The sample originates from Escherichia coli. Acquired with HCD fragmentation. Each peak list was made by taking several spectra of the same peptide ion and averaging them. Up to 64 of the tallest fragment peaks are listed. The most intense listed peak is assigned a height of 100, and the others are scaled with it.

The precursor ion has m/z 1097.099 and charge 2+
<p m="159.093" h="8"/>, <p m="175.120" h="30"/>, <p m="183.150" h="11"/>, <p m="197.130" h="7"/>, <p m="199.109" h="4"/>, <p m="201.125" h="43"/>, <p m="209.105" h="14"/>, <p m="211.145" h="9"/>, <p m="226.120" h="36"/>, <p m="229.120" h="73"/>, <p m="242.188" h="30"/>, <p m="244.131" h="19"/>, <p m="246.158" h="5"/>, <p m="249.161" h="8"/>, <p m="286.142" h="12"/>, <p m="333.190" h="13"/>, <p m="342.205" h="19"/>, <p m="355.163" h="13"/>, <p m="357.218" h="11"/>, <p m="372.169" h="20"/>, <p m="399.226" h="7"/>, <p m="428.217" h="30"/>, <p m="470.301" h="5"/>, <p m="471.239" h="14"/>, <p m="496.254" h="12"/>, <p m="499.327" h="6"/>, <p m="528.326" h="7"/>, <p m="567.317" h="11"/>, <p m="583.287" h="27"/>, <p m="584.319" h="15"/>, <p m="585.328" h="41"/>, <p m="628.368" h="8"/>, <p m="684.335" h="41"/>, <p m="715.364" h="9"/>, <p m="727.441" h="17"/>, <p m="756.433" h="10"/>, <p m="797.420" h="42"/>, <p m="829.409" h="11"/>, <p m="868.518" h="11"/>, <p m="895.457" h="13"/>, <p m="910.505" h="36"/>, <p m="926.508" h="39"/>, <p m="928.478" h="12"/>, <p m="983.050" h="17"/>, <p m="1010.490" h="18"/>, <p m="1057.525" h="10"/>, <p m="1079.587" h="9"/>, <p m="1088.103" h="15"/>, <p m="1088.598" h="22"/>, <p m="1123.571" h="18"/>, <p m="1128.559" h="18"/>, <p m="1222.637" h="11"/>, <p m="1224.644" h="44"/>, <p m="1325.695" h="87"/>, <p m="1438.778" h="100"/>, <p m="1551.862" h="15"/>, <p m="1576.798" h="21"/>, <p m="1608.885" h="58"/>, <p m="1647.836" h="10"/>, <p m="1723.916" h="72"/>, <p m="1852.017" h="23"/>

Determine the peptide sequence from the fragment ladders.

Precursor m/z 1097.099 at 2+ works out to 2192.183 Da neutral mass.

Start at 19.018 (water plus a proton) and follow the y series from the C-terminus:
y1 175.120: +156.102 = R
y2 246.158: +71.038 = A
y3 333.190: +87.032 = S
y4 496.254: +163.064 = Y
y5 583.287: +87.033 = S
y6 684.335: +101.048 = T
y7 797.420: +113.085 = L/I
y8 910.505: +113.085 = L/I
y10 1224.644: +314.139 = possibly Q + W (order not shown)
y11 1325.695: +101.051 = T
y12 1438.778: +113.083 = L/I
y13 1551.862: +113.084 = L/I
y14 1608.885: +57.023 = G
y15 1723.916: +115.031 = D
y16 1852.017: +128.101 = K
Whole peptide (MH+) minus the last y ion: 341.17 = an unresolved gap

Take a proton (1.007) as the start and read the b series from the N-terminus:
b2 229.120: +228.113 = possibly D + L/I, or E + V, or M + P (order not shown)
b3 342.205: +113.085 = L/I
b4 470.301: +128.096 = K
b5 585.328: +115.027 = D
b ion 868.518: +283.190 = an unresolved gap

Partial sequence: <228.113>LKDGLLT<314.139>LLTSYSAR. Leu and Ile weigh the same, so both are written L.

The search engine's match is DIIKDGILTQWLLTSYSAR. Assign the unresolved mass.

DI weighs 228.111, for the gap of 228.113.
QW weighs 314.138, for the gap of 314.139.
The whole peptide comes to 2192.184 Da, against 2192.183 measured.

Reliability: very strong, 99%
Annotated peaks: 159.093 = immonium W | 175.120 = y1 | 201.125 = a2 | 229.120 = b2 | 242.188 = int(IK) | 244.131 = int(KD) | 246.158 = y2 | 286.142 = int(DGI) | 333.190 = y3 | 342.205 = b3 | 357.218 = int(IKD) | 399.226 = int(DGIL) | 470.301 = b4 | 496.254 = y4 | 567.317 = b5-H2O | 583.287 = y5 | 585.328 = b5 | 684.335 = y6 | 797.420 = y7 | 868.518 = b8 | 910.505 = y8 | 926.508 = y16++ | 983.050 = y17++ | 1088.103 = prec-H2O++ | 1088.598 = prec-NH3++ | 1224.644 = y10 | 1325.695 = y11 | 1438.778 = y12 | 1551.862 = y13 | 1608.885 = y14 | 1723.916 = y15 | 1852.017 = y16